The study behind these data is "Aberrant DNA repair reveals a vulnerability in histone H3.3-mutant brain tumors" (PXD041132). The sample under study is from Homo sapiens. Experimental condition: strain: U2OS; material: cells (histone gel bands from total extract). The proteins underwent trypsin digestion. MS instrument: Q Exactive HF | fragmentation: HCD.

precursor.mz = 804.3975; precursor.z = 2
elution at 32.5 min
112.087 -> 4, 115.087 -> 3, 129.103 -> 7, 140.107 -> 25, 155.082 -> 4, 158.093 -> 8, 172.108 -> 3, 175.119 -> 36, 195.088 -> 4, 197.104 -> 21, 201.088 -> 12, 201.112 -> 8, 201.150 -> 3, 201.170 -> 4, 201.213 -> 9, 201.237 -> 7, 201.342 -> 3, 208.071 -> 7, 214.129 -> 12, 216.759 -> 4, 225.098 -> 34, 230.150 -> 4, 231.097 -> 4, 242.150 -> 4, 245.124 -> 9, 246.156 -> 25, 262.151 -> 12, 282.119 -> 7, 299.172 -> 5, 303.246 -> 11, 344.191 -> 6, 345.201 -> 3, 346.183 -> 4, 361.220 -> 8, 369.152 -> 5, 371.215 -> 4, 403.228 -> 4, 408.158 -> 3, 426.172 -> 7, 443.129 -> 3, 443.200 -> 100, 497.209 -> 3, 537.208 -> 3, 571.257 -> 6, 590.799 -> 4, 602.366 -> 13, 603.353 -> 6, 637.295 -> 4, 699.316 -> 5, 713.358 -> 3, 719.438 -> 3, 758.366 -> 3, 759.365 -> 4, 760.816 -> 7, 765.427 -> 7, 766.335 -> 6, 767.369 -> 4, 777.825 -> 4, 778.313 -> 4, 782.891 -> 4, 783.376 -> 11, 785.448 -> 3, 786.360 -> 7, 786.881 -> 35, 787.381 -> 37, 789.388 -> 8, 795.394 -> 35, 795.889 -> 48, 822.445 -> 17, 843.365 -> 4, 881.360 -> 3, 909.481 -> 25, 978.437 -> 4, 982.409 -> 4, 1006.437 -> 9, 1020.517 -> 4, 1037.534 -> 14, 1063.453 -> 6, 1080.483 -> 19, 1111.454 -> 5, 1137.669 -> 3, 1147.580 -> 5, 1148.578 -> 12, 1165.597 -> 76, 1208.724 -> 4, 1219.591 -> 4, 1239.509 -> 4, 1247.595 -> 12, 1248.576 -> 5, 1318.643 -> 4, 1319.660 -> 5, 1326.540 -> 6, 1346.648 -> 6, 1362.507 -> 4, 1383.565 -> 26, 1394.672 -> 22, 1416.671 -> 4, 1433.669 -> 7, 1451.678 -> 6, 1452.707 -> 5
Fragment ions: Imm-R-NH3 at 112.087; y1-NH3 at 158.093; y1 at 175.119; b2-NH3 at 197.104; b2 at 214.129; int(GK[Propionyl]) at 242.150; y2-NH3 at 245.124; y2 at 262.151; y3-NH3 at 344.191; y3 at 361.220; b5-NH3 at 426.172; b5 at 443.200; b6 at 571.257; y5 at 602.366; b7 at 699.316; y6 at 765.427; y14-NH3 2+ at 767.369; b8 at 786.360; precursor-H2O 2+ at 795.394; precursor-NH3 2+ at 795.889; y7 at 822.445; b9 at 843.365; y8 at 909.481; a10 at 978.437; b10 at 1006.437; y9-NH3 at 1020.517; y9 at 1037.534; b11 at 1063.453; y10-H2O at 1147.580; y10-NH3 at 1148.578; y10 at 1165.597; a12 at 1219.591; b12 at 1247.595; a13 at 1318.643; y12-H2O at 1319.660; b13 at 1346.648; y13 at 1394.672; b14-NH3 at 1416.671; b14 at 1433.669
Proposed sequence: GRGGDQQSGYGK[Propionyl]VSR
How sure: 90%
Other possibilities: n/a
Calculated monoisotopic mass: 1606.7812 Da; Precursor mass error: -0.5 ppm; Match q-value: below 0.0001; Species: Homo sapiens; Neutral mass: 1606.780 Da